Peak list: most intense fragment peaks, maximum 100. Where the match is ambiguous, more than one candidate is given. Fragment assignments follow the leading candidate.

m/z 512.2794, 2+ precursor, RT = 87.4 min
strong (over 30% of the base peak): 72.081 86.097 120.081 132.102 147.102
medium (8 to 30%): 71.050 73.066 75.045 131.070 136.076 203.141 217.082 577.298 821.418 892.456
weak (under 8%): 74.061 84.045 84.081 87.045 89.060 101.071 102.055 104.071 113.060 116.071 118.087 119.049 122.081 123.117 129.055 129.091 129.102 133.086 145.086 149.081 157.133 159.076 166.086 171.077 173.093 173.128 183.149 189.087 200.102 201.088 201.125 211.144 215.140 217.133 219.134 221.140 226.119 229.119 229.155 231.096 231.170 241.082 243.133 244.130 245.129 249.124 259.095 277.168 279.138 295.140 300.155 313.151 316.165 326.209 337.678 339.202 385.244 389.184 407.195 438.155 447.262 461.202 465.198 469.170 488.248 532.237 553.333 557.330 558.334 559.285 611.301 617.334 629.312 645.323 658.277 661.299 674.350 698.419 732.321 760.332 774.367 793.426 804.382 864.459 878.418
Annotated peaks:
y1 +L 132.102
y2 +A 203.141
y4 +PF 447.262
b2 +KD 244.130
b5 +LGY 577.298
b6 +P 674.350
b6^2+ 337.678
b7 +F 821.418
b8 +A 892.456
b2-H2O 226.119
b3-H2O 339.202
b5-H2O 559.285
a7 793.426
a8 864.459
int. DL-CO 201.125
int. PF-CO 217.133
int. DL 229.119
int. PF 245.129
int. PFA 316.165
immonium K-NH3 84.081
immonium L/I 86.097
immonium F 120.081
immonium Y 136.076
Interpretation: KDLGYPFAL
Chance of being right: 98%
Close rivals: none found
Modifications: none
Theoretical neutral mass: 1022.5437 Da
Explained intensity: 47%
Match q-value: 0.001
Protein: Kinetochore protein NDC80 homolog (NDC80, O14777)
Location: 156-164
Taxon: Homo sapiens

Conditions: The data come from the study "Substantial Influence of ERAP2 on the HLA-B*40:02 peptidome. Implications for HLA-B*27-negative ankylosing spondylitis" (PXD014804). Sample source (organism): Homo sapiens. Sample details: strain: HMy2.C1R transfected with HLA-B*40:02; material: B lymphoblastoid cells; extract: HLA class I-bound peptides (W6/32 immunoaffinity, acid elution). Peptides analyzed as is, no protease digest. Spectra were acquired by HCD fragmentation; the instrument was Q Exactive.